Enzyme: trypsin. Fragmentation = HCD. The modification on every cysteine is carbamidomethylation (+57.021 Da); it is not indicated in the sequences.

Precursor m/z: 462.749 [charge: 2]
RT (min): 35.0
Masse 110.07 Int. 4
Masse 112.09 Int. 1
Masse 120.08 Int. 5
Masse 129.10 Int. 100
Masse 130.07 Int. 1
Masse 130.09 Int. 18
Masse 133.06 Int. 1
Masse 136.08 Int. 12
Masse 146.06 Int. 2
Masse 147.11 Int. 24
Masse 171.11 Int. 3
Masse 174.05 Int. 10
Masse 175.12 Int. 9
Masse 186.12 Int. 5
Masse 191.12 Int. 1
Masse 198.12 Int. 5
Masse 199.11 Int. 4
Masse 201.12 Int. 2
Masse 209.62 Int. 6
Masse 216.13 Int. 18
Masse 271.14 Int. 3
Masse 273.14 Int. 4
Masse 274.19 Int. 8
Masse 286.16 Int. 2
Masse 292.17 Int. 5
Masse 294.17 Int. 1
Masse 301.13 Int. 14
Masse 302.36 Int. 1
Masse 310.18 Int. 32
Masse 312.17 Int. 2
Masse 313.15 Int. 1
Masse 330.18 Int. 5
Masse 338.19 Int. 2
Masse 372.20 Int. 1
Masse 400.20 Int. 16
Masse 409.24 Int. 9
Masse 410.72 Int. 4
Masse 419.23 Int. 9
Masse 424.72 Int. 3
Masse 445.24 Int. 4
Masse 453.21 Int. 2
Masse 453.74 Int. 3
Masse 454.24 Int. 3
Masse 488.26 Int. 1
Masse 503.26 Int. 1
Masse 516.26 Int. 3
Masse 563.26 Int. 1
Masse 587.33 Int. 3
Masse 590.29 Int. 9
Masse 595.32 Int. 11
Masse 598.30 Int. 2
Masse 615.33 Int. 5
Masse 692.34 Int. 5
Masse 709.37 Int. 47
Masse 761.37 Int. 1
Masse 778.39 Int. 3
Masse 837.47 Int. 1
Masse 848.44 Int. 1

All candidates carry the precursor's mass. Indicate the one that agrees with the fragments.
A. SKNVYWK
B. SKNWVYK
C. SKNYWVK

Answer: B
Matched b and y ions stand at 8 for A, 11 for B and 8 for C.

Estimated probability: 99%
What each peak is: 147.11 [y1], 310.18 [y2], 409.24 [y3], 595.32 [y4], 709.37 [y5], 419.23 [y6^2], 216.13 [b2], 330.18 [b3], 516.26 [b4], 615.33 [b5], 778.39 [b6], 129.10 [y1-H2O], 130.09 [y1-NH3], 292.17 [y2-H2O], 692.34 [y5-NH3], 410.72 [y6-NH3^2], 198.12 [b2-H2O], 199.11 [b2-NH3], 312.17 [b3-H2O], 313.15 [b3-NH3], 598.30 [b5-NH3], 488.26 [a4], 587.33 [a5], 453.74 [precursor-H2O^2], 454.24 [precursor-NH3^2], 273.14 [NW-CO internal], 286.16 [WV internal], 301.13 [NW internal], 400.20 [NWV internal], 563.26 [NWVY internal], 136.08 [imm(Y)]